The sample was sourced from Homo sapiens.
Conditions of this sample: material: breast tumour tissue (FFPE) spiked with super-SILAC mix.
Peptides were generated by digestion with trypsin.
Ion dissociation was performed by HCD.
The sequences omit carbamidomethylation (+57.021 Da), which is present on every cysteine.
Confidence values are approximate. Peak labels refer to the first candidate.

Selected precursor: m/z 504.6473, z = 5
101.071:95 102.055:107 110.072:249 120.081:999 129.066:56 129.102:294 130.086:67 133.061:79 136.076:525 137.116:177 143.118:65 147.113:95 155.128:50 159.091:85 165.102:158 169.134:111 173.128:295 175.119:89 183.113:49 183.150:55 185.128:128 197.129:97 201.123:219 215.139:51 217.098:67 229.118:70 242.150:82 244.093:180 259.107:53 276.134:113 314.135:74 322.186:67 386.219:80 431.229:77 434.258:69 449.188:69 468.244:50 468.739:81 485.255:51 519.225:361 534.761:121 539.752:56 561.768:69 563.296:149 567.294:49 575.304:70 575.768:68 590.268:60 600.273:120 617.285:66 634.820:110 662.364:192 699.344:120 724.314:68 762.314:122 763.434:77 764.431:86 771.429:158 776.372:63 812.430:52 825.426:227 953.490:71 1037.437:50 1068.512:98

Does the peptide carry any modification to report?
None.

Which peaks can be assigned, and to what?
[(147.113, "y(1) +K"), (434.258, "y(3) +RM"), (563.296, "y(4) +E"), (662.364, "y(5) +V"), (825.426, "y(6) +Y"), (953.490, "y(7) +Q"), (1068.512, "y(8) +D"), (534.761, "y(8) 2+"), (634.820, "y(10) 2+ +SL"), (276.134, "b(2) +FQ"), (724.314, "b(6)"), (1037.437, "b(9) +PTD"), (519.225, "b(9) 2+"), (575.768, "b(10) 2+ +I"), (129.102, "y(1)-H2O"), (130.086, "y(1)-NH3"), (468.244, "y(7)-H2O 2+"), (468.739, "y(7)-NH3 2+"), (259.107, "b(2)-NH3"), (617.285, "b(11)-H2O 2+"), (173.128, "int SL-CO"), (183.113, "int SL-H2O"), (197.129, "int IT-H2O"), (201.123, "int SL"), (215.139, "int IT"), (229.118, "int DI"), (244.093, "int DQ"), (314.135, "int PTD"), (449.188, "int SSHH"), (101.071, "imm(Q)"), (102.055, "imm(E)"), (110.072, "imm(H)"), (120.081, "imm(F)"), (136.076, "imm(Y)")]

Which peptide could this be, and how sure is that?
FQSSHHPTDITSLDQYVERMK
Reliability: 0.99
Close rivals: none found

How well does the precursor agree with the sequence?
m/z (calc) = 504.6455; error = +3.6 ppm.

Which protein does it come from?
Endoplasmin (HSP90B1, P14625), residues 512 to 532.

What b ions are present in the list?
b2, b6, b9 and b10.